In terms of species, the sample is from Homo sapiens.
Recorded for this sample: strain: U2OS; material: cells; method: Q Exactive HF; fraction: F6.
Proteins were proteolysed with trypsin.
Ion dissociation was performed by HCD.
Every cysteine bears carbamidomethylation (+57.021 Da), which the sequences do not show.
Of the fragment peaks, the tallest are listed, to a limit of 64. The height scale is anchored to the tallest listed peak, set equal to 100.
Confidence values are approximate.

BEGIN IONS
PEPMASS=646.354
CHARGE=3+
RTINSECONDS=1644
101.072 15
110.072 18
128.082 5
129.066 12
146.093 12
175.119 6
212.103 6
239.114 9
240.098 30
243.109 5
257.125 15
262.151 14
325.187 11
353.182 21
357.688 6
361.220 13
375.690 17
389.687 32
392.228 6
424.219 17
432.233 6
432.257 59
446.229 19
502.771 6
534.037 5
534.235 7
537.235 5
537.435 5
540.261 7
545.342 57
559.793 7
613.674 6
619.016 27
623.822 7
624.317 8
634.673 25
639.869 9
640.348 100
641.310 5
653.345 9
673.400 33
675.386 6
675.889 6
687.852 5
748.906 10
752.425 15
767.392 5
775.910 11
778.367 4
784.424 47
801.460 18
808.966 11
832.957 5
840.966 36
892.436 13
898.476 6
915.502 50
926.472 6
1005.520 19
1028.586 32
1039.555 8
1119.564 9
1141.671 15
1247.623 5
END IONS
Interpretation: QQIAM[Oxidation]AHLINQQIAVSR [99%]
PTMs: oxidation on M5
Bonds covered: 15 of 16
Fragment ions: 175.119 -> y1 | 262.151 -> y2 | 361.220 -> y3 | 432.257 -> y4 | 545.342 -> y5 | 673.400 -> y6 | 801.460 -> y7 | 915.502 -> y8 | 1028.586 -> y9 | 1141.671 -> y10 | 639.869 -> y11++ | 675.386 -> y12++ | 748.906 -> y13++ | 784.424 -> y14++ | 840.966 -> y15++ | 257.125 -> b2 | 392.228 -> y7-H2O++ | 898.476 -> y8-NH3 | 752.425 -> y14-CH4SO++ | 775.910 -> y14-NH3++ | 808.966 -> y15-CH4SO++ | 239.114 -> b2-H2O | 240.098 -> b2-NH3 | 353.182 -> b3-NH3 | 424.219 -> b4-NH3 | 641.310 -> b6-H2O | 778.367 -> b7-H2O | 389.687 -> b7-H2O++ | 892.436 -> b8-NH3 | 446.229 -> b8-H2O++ | 1005.520 -> b9-NH3 | 502.771 -> b9-H2O++ | 1119.564 -> b10-NH3 | 559.793 -> b10-H2O++ | 1247.623 -> b11-NH3 | 623.822 -> b11-H2O++ | 624.317 -> b11-NH3++ | 687.852 -> b12-H2O++ | 101.072 -> a1 | 640.348 -> p-H2O+++ | 243.109 -> internal NQ | 110.072 -> imm H | 675.889 -> y12++ 13C